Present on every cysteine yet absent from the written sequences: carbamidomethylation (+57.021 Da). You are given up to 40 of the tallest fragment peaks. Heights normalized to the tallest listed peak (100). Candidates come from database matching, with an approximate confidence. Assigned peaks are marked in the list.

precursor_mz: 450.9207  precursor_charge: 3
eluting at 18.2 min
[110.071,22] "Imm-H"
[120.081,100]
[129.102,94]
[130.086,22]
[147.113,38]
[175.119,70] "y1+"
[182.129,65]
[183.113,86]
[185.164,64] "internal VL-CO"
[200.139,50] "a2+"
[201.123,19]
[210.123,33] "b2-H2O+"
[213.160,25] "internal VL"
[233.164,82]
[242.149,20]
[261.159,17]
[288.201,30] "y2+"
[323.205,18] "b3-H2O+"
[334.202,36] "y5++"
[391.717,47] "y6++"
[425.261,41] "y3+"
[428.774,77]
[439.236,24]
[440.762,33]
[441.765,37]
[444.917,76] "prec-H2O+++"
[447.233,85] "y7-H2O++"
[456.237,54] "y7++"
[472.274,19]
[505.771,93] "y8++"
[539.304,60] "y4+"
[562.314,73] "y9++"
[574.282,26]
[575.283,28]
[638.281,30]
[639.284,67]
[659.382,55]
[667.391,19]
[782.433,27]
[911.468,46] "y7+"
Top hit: QVLVEDKNHIR
Confidence: very high
Competing matches: none
Modified residues: none | Formula: C58H99N19O18 | Share of listed intensity explained: 48% | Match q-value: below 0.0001 | From protein: Obg-like ATPase 1 (A0A7M7LS78) | Protein's organism: Nasonia vitripennis

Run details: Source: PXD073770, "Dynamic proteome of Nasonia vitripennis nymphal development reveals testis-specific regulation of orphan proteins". Biological source: Nasonia vitripennis. The peptides come from proteins digested with trypsin. Data were collected on Q Exactive HF.